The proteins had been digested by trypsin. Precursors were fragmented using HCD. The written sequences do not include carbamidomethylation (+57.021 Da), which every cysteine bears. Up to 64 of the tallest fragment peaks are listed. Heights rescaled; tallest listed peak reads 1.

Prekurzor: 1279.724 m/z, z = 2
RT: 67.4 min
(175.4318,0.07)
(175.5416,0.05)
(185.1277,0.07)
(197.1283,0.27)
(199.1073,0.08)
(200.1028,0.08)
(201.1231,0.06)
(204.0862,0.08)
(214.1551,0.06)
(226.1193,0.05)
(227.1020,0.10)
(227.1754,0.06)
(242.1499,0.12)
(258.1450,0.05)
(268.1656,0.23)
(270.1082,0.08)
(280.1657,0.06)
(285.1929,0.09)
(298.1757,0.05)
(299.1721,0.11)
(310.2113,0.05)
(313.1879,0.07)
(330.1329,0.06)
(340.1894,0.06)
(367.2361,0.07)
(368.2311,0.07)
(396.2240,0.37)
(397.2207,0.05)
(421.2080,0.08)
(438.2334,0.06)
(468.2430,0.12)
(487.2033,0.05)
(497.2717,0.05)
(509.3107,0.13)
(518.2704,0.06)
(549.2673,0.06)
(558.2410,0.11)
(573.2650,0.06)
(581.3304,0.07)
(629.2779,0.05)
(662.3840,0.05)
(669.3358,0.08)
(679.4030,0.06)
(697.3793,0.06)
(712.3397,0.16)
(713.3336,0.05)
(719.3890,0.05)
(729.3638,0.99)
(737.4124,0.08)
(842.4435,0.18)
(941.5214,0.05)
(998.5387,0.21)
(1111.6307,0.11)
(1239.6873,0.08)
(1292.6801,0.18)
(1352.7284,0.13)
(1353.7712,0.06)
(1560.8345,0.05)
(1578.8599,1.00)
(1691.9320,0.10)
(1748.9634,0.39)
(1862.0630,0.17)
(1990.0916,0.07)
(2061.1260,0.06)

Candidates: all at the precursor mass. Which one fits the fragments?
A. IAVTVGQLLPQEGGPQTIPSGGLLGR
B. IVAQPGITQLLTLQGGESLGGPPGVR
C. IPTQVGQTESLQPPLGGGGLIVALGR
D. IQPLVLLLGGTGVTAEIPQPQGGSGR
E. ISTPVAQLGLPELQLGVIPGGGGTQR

E fits best.

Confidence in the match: firm, 99%
Peak identities: y5 = 518.2704; y8 = 729.3638; y9 = 842.4435; y10 = 941.5214; y11 = 998.5387; y12 = 1111.6307; y13 = 1239.6873; y16 = 1578.8599; y17 = 1691.9320; y18 = 1748.9634; y19 = 1862.0630; y20 = 1990.0916; y21 = 2061.1260; b2 = 201.1231; b7 = 697.3793; y8-NH3 = 712.3397; y16-H2O = 1560.8345; int PV = 197.1283; int TP = 199.1073; int AQ = 200.1028; int QL-CO = 214.1551; int PE = 227.1020; int QL = 242.1499; int PVA = 268.1656; int TPV-H2O = 280.1657; int TPV = 298.1757; int VAQ = 299.1721; int VIP = 310.2113; int AQL = 313.1879; int LPE = 340.1894; int GVIP = 367.2361; int PVAQ = 396.2240; int PELQ = 468.2430; int PVAQL = 509.3107; int PELQL = 581.3304